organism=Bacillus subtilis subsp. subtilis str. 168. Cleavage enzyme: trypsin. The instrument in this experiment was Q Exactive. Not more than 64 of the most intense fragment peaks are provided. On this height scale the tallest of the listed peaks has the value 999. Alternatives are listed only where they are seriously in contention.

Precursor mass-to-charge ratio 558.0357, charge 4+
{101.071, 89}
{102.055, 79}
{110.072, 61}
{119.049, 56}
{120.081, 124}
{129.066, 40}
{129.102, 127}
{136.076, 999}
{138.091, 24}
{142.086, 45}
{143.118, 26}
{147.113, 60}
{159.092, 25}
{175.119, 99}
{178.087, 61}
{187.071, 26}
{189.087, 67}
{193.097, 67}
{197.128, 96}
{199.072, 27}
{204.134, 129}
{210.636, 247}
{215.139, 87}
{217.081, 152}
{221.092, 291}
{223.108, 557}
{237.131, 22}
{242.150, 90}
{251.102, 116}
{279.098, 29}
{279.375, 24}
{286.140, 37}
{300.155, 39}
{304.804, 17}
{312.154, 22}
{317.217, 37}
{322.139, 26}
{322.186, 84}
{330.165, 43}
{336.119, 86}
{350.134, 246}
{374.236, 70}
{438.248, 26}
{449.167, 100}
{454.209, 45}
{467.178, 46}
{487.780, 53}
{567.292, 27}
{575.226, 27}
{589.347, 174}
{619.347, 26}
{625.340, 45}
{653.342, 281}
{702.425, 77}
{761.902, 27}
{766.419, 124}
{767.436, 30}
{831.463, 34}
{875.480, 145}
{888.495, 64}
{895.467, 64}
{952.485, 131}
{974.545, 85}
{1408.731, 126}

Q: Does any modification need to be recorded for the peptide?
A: No, none.

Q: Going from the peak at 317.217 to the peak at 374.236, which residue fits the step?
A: The separation is 57.019, consistent with glycine (G) at residue mass 57.021.

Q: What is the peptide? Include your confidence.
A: SYSELQIGDYVVHINHGIGK
Confidence in the match: very high, 99%

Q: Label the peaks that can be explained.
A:
147.11 y1
204.13 y2
317.22 y3
374.24 y4
625.34 y6
875.48 y8
438.25 y8++
974.55 y9
487.78 y9++
1408.73 y13
251.10 b2
467.18 b4
129.10 y1-H2O
449.17 b4-H2O
223.11 a2
189.09 internal SE-CO
199.07 internal SE-H2O
217.08 internal SE
242.15 internal LQ
279.10 internal DY
286.14 internal IGD
312.15 internal SEL-H2O
330.17 internal SEL
336.12 internal GDY
101.07 imm. Q
102.06 imm. E
110.07 imm. H
136.08 imm. Y

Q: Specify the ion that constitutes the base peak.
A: For m/z 136.076, the assignment is imm. Y: the immonium ion of tyrosine.

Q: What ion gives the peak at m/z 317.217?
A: The identity of the m/z 317.217 peak is y3: the last 3 residues (IGK), charge 1+.